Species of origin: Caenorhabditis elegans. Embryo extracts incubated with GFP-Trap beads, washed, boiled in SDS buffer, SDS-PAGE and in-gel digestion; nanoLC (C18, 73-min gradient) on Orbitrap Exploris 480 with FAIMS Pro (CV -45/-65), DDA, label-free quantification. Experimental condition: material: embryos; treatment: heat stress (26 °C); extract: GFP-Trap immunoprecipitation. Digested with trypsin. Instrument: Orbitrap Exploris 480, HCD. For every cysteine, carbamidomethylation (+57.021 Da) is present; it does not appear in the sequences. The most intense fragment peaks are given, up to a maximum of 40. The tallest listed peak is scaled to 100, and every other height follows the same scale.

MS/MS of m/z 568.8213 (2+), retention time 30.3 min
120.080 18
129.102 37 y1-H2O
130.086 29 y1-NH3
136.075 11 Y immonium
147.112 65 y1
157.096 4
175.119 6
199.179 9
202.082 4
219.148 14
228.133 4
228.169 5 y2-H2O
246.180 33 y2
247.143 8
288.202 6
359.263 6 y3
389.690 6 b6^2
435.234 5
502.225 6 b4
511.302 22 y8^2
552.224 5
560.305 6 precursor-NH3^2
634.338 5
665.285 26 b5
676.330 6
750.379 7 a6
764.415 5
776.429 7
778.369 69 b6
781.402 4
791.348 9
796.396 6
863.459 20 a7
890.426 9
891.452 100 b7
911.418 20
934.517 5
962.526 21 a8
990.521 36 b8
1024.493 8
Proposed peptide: DRTEYLLVK
ID confidence: 99%
Monoisotopic mass: 1135.6237 Da | Mass error: +3.8 ppm | Share of listed intensity explained: 75% | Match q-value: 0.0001 | Species: Caenorhabditis elegans